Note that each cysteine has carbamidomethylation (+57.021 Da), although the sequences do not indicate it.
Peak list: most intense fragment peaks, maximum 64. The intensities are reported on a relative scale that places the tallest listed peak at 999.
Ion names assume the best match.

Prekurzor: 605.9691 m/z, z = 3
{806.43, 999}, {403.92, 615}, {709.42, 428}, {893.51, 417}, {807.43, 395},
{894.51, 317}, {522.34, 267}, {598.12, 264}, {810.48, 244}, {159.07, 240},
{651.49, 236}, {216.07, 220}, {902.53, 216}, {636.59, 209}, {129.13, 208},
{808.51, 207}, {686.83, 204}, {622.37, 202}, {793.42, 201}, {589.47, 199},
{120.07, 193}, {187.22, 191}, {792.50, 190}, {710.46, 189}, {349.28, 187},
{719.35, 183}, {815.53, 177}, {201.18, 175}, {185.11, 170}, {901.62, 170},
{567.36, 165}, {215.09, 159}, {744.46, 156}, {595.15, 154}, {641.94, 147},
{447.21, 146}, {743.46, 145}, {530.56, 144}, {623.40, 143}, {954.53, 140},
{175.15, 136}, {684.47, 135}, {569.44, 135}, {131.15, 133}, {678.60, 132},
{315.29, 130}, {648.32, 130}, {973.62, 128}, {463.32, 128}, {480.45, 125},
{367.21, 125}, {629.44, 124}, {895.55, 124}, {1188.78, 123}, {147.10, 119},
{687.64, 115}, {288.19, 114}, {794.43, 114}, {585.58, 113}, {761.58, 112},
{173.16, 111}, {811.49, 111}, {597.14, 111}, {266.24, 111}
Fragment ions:
mz,ion
175.15,y1 +R
622.37,y5
806.43,y7 +PS
403.92,y7++
893.51,y8 +S
447.21,y8++
686.83,y13++
810.48,b8
598.12,b12++
187.22,a2
709.42,y6 or b7
792.50,b8-H2O or y15-H2O++
807.43,y7 isotope
811.49,b8 isotope
Rank 1: LTDNPPATISPSCTSVR
Match probability: 99%
Alternative assignments: none
Precursor error: +1.2 ppm | Share of listed intensity explained: 36% | Source protein: Uncharacterized protein (TGME49_225690, S8G5U5) | Protein positions: 1525-1541 | Species: Toxoplasma gondii | Observed mass: 1814.885 Da | Stretches of unproven order: L1-N4, P5-T8, P11-S12, C13-V16

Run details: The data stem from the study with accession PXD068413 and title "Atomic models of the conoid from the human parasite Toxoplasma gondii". Sample: Toxoplasma gondii. Protease used: trypsin. Instrument: Orbitrap Eclipse. Low-resolution MS/MS; allow 0.5 m/z on fragment masses.